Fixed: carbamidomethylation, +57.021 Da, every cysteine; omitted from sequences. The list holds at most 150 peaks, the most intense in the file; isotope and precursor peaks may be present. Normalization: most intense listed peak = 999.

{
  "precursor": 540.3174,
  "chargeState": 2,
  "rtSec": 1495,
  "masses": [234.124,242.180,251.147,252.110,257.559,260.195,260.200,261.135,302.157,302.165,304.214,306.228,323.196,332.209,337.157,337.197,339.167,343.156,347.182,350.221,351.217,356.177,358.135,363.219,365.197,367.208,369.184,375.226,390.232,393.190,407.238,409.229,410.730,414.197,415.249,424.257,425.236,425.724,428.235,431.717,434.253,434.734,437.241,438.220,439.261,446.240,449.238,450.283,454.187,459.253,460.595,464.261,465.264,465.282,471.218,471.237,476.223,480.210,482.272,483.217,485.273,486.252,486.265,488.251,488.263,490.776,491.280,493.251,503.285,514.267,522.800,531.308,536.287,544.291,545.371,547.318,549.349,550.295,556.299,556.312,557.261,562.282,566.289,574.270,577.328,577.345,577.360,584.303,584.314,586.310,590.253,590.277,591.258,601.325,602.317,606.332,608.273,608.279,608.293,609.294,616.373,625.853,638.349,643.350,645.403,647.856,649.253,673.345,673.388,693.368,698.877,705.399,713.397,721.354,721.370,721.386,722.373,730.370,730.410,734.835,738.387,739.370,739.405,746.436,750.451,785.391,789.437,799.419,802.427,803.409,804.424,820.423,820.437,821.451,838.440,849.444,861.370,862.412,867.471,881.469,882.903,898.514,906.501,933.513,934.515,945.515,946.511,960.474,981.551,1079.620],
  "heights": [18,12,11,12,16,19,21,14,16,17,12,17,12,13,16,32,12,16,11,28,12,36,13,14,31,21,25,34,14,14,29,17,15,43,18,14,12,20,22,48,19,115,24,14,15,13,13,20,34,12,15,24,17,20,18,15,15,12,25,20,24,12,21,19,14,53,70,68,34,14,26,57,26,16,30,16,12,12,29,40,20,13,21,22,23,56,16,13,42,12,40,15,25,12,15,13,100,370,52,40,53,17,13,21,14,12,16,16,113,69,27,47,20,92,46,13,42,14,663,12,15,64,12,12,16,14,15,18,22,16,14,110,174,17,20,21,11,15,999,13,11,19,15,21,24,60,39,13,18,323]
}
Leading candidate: VLHGGIQDLK - 0.99
PTMs: none
Formula: C48H82N14O14
Mass error: +6.2 ppm
Bonds covered: 9 of 9
Protein: Aminotransferase class I/II-fold pyridoxal phosphate-dependent enzyme (D1632_11650, A0A3M7L6C9)
Organism: Chryseobacterium nematophagum
Neutral mass: 1078.620 Da
Order not shown by the fragments: none
Explained peaks: y8 (867.471); y7 (730.410); precursor (1079.620); b8 (820.437); y6 (673.388); precursor-H2O++ (531.308); b6 (577.345); y5 (616.373); y9++ (490.776); b7 (705.399); int. GIQD (414.197); y3 (375.226); y4 (503.285); y6++ (337.197); b4 (407.238); b3 (350.221); y9-NH3++ (482.272); y4-H2O (485.273); b5 (464.261); b9 isotope (934.515); b8-H2O (802.427); y4-NH3 (486.265); y8-H2O (849.444); b9 (933.513); y8-NH3++ (425.724); y2 (260.195); b8-NH3 (803.409); b3-H2O (332.209); int. HGG (252.110); a6 (549.349); y8-H2O++ (425.236)

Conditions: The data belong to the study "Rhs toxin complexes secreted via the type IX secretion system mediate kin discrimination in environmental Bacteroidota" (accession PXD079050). Derived from Chryseobacterium nematophagum. Experimental condition: material: culture supernatant (secreted proteins); time: overnight culture; extract: TCA precipitation. Enzymatic digestion was performed using trypsin. Analysis was carried out on timsTOF HT.